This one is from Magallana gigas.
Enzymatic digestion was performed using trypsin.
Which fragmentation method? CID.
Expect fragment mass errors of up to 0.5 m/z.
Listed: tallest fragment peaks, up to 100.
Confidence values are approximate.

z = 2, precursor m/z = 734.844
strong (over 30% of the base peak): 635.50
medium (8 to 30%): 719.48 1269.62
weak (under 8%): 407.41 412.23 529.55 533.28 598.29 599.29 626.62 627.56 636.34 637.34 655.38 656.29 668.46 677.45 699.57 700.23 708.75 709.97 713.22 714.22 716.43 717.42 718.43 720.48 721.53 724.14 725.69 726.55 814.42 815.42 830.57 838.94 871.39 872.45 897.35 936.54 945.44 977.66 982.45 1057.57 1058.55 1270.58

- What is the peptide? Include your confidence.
  AQPDWGPALDENR (secure, 99%)

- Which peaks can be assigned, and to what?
  y9++ (529.55), y4+ (533.28), b5+ (598.29), b5+ isotope (599.29), y11++ (635.50), y6+ (717.42), y6+ isotope (718.43), y7+ (814.42), y7+ isotope (815.42), y8+ (871.39), y8+ isotope (872.45), b9+ (936.54), y9+ (1057.57), y9+ isotope (1058.55), y11+ (1269.62), y11+ isotope (1270.58)

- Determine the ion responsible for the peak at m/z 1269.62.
  Peak m/z 1269.62 -> y11+: the last 11 residues (PDWGPALDENR), charge 1+.